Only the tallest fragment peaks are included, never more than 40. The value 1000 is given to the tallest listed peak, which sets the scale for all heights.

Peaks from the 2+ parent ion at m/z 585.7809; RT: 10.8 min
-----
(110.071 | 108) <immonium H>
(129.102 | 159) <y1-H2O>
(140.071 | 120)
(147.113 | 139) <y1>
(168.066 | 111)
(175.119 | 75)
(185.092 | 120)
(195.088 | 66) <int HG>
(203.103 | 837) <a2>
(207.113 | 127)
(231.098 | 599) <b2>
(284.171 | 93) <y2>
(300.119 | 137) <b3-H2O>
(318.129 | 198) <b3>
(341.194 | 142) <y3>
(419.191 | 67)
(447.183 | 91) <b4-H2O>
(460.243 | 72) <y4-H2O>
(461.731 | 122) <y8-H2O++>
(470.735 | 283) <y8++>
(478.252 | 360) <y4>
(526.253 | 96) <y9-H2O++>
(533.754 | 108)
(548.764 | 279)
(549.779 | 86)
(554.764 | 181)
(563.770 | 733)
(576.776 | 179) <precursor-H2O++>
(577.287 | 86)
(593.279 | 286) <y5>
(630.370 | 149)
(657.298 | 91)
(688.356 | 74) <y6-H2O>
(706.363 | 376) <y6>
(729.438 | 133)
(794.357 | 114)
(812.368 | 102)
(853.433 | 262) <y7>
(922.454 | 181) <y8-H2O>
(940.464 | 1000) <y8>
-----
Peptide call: TESFLDHGHK
Confidence in the match: 99%
Alternative assignments: n/a
Modified residues: none
Chemical formula: C51H75N15O17
Precursor mass error: +0.6 ppm
Matched intensity: 69%
Cleavages seen: 8 of 9
Source protein: Translation initiation factor IF-3 (infC, B2UMJ5)
Taxon: Akkermansia muciniphila
Stretches of unproven order: T1-E2

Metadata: The sample was sourced from Akkermansia muciniphila ATCC BAA-835. Sample details: strain: MucT (ATCC BAA-835); material: cells; medium: basal medium; treatment: vehicle control; time: 12 h. Cleaved with trypsin. The instrument was Orbitrap Exploris 480, and the fragmentation method was HCD.